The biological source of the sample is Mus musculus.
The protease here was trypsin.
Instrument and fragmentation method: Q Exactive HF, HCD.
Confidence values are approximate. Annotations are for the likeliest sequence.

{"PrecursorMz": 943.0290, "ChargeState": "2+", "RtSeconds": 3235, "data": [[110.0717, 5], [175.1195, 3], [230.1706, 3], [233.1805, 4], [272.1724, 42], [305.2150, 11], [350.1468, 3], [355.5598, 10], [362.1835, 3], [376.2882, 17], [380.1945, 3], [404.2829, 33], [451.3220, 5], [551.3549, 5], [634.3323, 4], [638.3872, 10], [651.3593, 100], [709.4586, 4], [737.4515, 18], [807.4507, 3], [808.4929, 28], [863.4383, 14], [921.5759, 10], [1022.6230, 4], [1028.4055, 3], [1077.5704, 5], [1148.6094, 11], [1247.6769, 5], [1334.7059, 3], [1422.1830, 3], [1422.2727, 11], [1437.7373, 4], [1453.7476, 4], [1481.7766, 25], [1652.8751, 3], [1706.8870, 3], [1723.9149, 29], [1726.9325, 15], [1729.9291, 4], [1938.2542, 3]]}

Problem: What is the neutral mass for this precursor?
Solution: 1884.043 Da, i.e. (m/z − 1.00728) × 2.

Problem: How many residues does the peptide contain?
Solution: Its length is 14 residues.

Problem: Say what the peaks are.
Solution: 651.3593 -> y5 | 272.1724 -> y2 | 404.2829 -> b1 | 808.4929 -> b5 | 1481.7766 -> y13 | 737.4515 -> b4 | 376.2882 -> a1 | 863.4383 -> y7 | 1148.6094 -> y10 | 305.2150 -> whole tag | 921.5759 -> b6 | 638.3872 -> b3 | 1247.6769 -> y11 | 551.3549 -> b2 | 110.0717 -> imm H | 1077.5704 -> y9 | 709.4586 -> a4 | 1022.6230 -> b7 | 634.3323 -> y5-NH3 | 175.1195 -> y1 | 362.1835 -> int HLE-H2O | 1334.7059 -> y12 | 380.1945 -> int HLE | 350.1468 -> int PDH | 807.4507 -> b12(2+)

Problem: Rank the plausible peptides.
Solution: [TMTpro]-VFSVAITPDHLEPR
Confidence: high